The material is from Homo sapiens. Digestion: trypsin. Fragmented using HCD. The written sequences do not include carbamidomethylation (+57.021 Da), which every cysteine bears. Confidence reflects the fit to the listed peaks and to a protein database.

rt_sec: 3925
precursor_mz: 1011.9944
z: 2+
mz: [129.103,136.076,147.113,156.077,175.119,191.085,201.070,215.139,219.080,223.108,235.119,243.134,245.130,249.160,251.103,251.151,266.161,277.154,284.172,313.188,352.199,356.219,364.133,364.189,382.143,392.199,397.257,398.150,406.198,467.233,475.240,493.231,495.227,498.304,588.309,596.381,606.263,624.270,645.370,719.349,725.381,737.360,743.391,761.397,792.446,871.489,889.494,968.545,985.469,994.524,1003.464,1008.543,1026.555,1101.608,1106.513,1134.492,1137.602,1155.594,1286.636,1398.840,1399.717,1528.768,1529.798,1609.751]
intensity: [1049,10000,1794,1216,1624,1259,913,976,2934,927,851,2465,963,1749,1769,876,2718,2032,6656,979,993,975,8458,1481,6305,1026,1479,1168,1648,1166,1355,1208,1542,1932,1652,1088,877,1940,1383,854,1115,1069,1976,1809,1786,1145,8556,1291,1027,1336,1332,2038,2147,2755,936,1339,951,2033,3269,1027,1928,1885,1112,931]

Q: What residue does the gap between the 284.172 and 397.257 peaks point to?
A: The gap is 113.085, which matches leucine or isoleucine (L/I), residue mass 113.084.

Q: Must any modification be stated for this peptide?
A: Nope.

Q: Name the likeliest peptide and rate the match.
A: MSYLELMEHPFFTLHK [near certain]

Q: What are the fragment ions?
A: imm. Y at 136.076 | y7 at 889.494 | b3-H2O at 364.133 | y2 at 284.172 | b3 at 382.143 | y10 at 1286.636 | b2 at 219.080 | y2-H2O at 266.161 | LE internal at 243.134 | y8 at 1026.555 | y8-H2O at 1008.543 | y9 at 1155.594 | YL internal at 277.154 | PFFTLH internal at 743.391 | b5 at 624.270 | y4 at 498.304 | y11 at 1399.717 | y12 at 1528.768 | y1 at 147.113 | y6 at 792.446 | SY internal at 251.103 | YL-CO internal at 249.160 | YLE internal at 406.198 | b4 at 495.227 | SYL internal at 364.189 | y3 at 397.257 | y5 at 645.370 | b9 at 1134.492 | a2 at 191.085 | SYLE internal at 493.231 | MEH internal at 398.150 | a4 at 467.233 | y7-H2O at 871.489 | b6 at 737.360 | y1-H2O at 129.103 | PFF internal at 392.199 | TLH internal at 352.199 | TL internal at 215.139 | LEL internal at 356.219 | LM internal at 245.130 | SY-CO internal at 223.108 | b2-H2O at 201.070 | b5-H2O at 606.263 | LH internal at 251.151 | b6-H2O at 719.349 | HP internal at 235.119

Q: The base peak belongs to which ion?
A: mz=136.076; ion=imm. Y; description=the immonium ion of tyrosine

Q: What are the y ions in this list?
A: y1, y2, y3, y4, y5, y6, y7, y8, y9, y10, y11 and y12.

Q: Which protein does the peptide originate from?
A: Dual specificity mitogen-activated protein kinase kinase 3 (MAP2K3, P46734), residues 314 to 329.

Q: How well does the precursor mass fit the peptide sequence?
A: Using the theoretical m/z of 1011.9944, one obtains an error of 0.0 ppm.